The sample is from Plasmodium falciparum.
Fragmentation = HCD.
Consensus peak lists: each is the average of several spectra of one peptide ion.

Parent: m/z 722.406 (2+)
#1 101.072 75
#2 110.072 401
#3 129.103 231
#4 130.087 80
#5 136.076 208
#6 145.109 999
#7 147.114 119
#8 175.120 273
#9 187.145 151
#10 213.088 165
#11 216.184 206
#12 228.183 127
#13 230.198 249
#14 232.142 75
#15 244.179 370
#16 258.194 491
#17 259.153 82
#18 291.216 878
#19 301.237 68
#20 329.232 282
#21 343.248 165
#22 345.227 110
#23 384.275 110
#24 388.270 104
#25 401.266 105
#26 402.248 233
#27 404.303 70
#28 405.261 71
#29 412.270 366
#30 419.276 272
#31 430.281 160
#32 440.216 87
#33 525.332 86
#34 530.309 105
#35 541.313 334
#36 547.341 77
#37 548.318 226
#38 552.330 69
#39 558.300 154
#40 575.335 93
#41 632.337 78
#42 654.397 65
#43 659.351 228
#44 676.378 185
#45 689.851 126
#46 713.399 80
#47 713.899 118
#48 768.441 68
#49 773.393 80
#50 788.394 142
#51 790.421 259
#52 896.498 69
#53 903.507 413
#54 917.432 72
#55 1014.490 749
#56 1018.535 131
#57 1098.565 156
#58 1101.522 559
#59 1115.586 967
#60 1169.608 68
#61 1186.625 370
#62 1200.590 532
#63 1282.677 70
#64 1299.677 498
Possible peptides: {"(itraq4)-LAPDLNQEQK(itraq4)": 0.99}
PTMs: an iTRAQ 4-plex tag on the N-terminus and an iTRAQ 4-plex tag on K10 | Cleavages seen: 9 of 9 | Stretches of unproven order: none
Peak identities:
#1 101.072 75 "Q immonium"
#2 110.072 401 "n/a"
#3 129.103 231 "n/a"
#4 130.087 80 "n/a"
#5 136.076 208 "n/a"
#6 145.109 999 "tag ion"
#7 147.114 119 "n/a"
#8 175.120 273 "n/a"
#9 187.145 151 "n/a"
#10 213.088 165 "internal PD"
#11 216.184 206 "n/a"
#12 228.183 127 "n/a"
#13 230.198 249 "a1+"
#14 232.142 75 "n/a"
#15 244.179 370 "n/a"
#16 258.194 491 "b1+"
#17 259.153 82 "n/a"
#18 291.216 878 "y1+"
#19 301.237 68 "a2+"
#20 329.232 282 "b2+"
#21 343.248 165 "n/a"
#22 345.227 110 "n/a"
#23 384.275 110 "n/a"
#24 388.270 104 "n/a"
#25 401.266 105 "y2-H2O+"
#26 402.248 233 "y2-NH3+"
#27 404.303 70 "n/a"
#28 405.261 71 "n/a"
#29 412.270 366 "n/a"
#30 419.276 272 "y2+"
#31 430.281 160 "n/a"
#32 440.216 87 "internal PDLN"
#33 525.332 86 "n/a"
#34 530.309 105 "y3-H2O+"
#35 541.313 334 "b4+"
#36 547.341 77 "n/a"
#37 548.318 226 "y3+"
#38 552.330 69 "n/a"
#39 558.300 154 "y8++"
#40 575.335 93 "n/a"
#41 632.337 78 "n/a"
#42 654.397 65 "b5+"
#43 659.351 228 "y4-NH3+"
#44 676.378 185 "y4+"
#45 689.851 126 "n/a"
#46 713.399 80 "precursor-H2O++"
#47 713.899 118 "precursor-NH3++"
#48 768.441 68 "b6+"
#49 773.393 80 "y5-NH3+"
#50 788.394 142 "n/a"
#51 790.421 259 "y5+"
#52 896.498 69 "b7+"
#53 903.507 413 "y6+"
#54 917.432 72 "n/a"
#55 1014.490 749 "n/a"
#56 1018.535 131 "y7+"
#57 1098.565 156 "y8-NH3+"
#58 1101.522 559 "n/a"
#59 1115.586 967 "y8+"
#60 1169.608 68 "y9-NH3+"
#61 1186.625 370 "y9+"
#62 1200.590 532 "n/a"
#63 1282.677 70 "n/a"
#64 1299.677 498 "n/a"